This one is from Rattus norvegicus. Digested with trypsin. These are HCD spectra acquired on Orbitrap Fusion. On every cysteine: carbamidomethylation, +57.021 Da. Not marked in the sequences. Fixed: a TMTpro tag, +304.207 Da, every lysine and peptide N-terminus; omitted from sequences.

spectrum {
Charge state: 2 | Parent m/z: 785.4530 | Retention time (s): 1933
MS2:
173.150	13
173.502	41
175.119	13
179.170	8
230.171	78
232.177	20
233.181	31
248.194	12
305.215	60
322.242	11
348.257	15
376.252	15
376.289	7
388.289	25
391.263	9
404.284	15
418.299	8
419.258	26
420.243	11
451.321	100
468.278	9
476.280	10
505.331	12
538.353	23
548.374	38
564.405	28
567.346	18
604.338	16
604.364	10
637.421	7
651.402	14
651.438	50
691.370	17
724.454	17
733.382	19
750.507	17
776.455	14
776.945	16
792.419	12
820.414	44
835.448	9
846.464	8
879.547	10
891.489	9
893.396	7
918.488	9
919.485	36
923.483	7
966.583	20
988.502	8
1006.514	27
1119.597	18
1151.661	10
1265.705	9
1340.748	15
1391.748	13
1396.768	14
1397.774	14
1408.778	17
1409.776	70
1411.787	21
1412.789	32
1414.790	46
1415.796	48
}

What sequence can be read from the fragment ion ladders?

Precursor at m/z 785.4530 and 2+, hence neutral mass 1568.891 Da.

The y series is read from the C-terminus and starts from water plus a proton (19.018):
y1 451.321: +432.303 = K(+304.21)
y2 564.405: +113.084 = L/I
y3 651.438: +87.033 = S
y4 750.507: +99.069 = V
y5 879.547: +129.040 = E
y6 966.583: +87.036 = S
y8 1151.661: +185.078 = perhaps A + N, or G + Q (order unknown)
Step from the final y ion to the whole peptide (MH+): 418.24 = N with the terminal +304.21

The b ladder begins at 1.007 (a proton) and is read from the N-terminus:
b1 419.258: +418.251 = N with the terminal +304.21
b2 476.280: +57.022 = G
b3 604.338: +128.058 = Q
b4 691.370: +87.032 = S
b5 820.414: +129.044 = E
b6 919.485: +99.071 = V
b7 1006.514: +87.029 = S
b8 1119.597: +113.083 = L/I
Beyond the last b ion, up to the whole peptide (MH+, less water): 432.29 = K(+304.21)

The matched peptide is NGQSEVSLK, calculated mass 1568.902 Da. The masses do not tell L from I, so that choice is not read from the ladders.

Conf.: 90%
Labelled peaks: 451.321 = y1, 564.405 = y2, 651.438 = y3, 750.507 = y4, 879.547 = y5, 966.583 = y6, 1151.661 = y8, 419.258 = b1, 476.280 = b2, 604.338 = b3, 691.370 = b4, 820.414 = b5, 919.485 = b6, 1006.514 = b7, 1119.597 = b8, 988.502 = b7-18, 391.263 = a1, 792.419 = a5, 891.489 = a6, 776.455 = p-18^2+, 776.945 = p-17^2+, 305.215 = intact tag